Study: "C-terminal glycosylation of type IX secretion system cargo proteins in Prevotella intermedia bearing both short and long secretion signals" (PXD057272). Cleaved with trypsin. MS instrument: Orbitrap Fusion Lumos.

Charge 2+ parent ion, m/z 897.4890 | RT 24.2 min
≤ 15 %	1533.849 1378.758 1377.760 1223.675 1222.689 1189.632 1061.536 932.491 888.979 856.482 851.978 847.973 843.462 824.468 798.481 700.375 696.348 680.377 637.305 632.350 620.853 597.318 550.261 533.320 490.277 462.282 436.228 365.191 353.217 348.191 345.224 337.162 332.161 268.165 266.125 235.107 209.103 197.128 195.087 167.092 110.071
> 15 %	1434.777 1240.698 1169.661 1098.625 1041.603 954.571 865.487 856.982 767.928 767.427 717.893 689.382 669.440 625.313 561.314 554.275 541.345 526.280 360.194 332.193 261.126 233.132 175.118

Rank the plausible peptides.
M[Oxidation]LVGHAAGSGVEKPVAVR, probability 99%

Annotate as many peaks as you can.
y1 = 175.118 | y3 = 345.224 | y5 = 541.345 | y6 = 669.440 | y7 = 798.481 | y9 = 954.571 | y10 = 1041.603 | y11 = 1098.625 | y12 = 1169.661 | y13 = 1240.698 | y13²⁺ = 620.853 | y14 = 1377.760 | y14²⁺ = 689.382 | y15 = 1434.777 | y15²⁺ = 717.893 | y16 = 1533.849 | y16²⁺ = 767.427 | b2 = 261.126 | b3 = 360.194 | b5 = 554.275 | b6 = 625.313 | b7 = 696.348 | y13-H2O = 1222.689 | y13-NH3 = 1223.675 | y14-H2O²⁺ = 680.377 | b2-CH4SO = 197.128 | b4-CH4SO = 353.217 | b5-CH4SO = 490.277 | b6-CH4SO = 561.314 | b7-CH4SO = 632.350 | b11-CH4SO = 932.491 | b12-CH4SO = 1061.536 | b13-CH4SO = 1189.632 | a2 = 233.132 | a5 = 526.280 | a6 = 597.318 | p-CH4SO²⁺ = 865.487 | p-NH3²⁺ = 888.979 | internal GH-CO = 167.092 | internal GH = 195.087 | internal HA = 209.103 | internal GHA = 266.125 | internal PVA = 268.165 | internal GHAA = 337.162 | internal VGHA = 365.191 | Imm-H = 110.071 | y16²⁺ iso1 = 767.928 | y14 iso1 = 1378.758

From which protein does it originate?
TonB-dependent receptor (CTI18_05090, A0A2G8IB36), residues 698 to 715 (not unique: other genes encoding it, 12).